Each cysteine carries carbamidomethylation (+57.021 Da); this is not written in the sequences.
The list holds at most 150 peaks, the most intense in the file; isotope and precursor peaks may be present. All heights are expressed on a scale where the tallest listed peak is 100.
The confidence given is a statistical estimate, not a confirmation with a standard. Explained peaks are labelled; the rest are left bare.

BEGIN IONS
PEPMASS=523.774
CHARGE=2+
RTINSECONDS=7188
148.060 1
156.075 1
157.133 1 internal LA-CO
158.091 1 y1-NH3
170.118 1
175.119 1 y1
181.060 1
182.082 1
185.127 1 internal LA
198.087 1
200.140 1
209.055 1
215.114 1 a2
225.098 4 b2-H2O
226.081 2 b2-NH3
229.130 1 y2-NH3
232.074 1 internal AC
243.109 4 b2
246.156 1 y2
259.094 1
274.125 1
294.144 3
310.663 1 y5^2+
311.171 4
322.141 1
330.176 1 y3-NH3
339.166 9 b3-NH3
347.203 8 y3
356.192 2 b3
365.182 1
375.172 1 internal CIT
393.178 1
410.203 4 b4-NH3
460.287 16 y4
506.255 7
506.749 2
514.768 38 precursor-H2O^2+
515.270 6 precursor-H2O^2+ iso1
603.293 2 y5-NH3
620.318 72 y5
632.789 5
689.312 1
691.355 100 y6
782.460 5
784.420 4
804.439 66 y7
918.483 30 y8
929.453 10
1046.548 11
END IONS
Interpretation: QNLACITAR
Assignment confidence: confident, 99%
PTMs: only the fixed ones
Elemental formula: C42H75N15O14S
Monoisotopic mass: 1045.5339 Da
Share of listed intensity explained: 86%
Backbone bonds with an ion: 8 of 8
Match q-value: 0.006
Precursor neutral mass: 1045.533 Da
Peptide ends: one end was not made by the enzyme

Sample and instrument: Source species: Physcomitrium patens. Digestion: trypsin. Source instrument: LTQ Orbitrap Velos.